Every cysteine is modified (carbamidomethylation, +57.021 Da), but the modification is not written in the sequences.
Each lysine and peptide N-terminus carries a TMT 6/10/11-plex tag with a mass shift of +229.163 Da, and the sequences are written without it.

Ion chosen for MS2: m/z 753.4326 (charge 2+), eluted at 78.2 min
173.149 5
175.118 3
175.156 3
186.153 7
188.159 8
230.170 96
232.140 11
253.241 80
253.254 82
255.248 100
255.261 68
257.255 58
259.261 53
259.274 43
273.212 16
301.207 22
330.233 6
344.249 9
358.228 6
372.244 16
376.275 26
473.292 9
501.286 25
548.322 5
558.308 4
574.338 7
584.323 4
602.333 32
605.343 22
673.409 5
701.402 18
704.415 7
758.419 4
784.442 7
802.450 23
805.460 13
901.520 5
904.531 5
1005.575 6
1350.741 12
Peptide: AAETVTVGGDK 0.99
Mods: only the fixed ones
Elemental formula: C59[13C]8H114N14[15N]2O22
Precursor mass error: +0.3 ppm
Protein match: Uncharacterized protein (AM593_03962, A0A3L5TSS8)
Protein's organism: Mytilus galloprovincialis
Measured neutral mass: 1504.851 Da
Annotated peaks: 230.17 [whole tag], 273.21 [a1], 301.21 [b1], 344.25 [a2], 372.24 [b2], 376.28 [y1], 473.29 [a3], 501.29 [b3], 548.32 [y3], 574.34 [a4], 584.32 [b4-H2O], 602.33 [b4], 605.34 [y4], 673.41 [a5], 701.40 [b5], 704.42 [y5], 784.44 [b6-H2O], 802.45 [b6], 805.46 [y6], 901.52 [b7], 904.53 [y7], 1005.58 [y8]

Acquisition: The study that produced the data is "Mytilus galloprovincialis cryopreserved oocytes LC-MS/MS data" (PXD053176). Taxon: Mytilus galloprovincialis. Recorded for this sample: material: oocytes; multiplexed conditions: seawater control, DMSO 1.5 M, ethylene glycol 1.5 M, each cryoprotectant with flash freezing or monitored slow freezing; fraction: 3. Protein cleavage by trypsin. Measurements were performed with LTQ Orbitrap Elite as the instrument.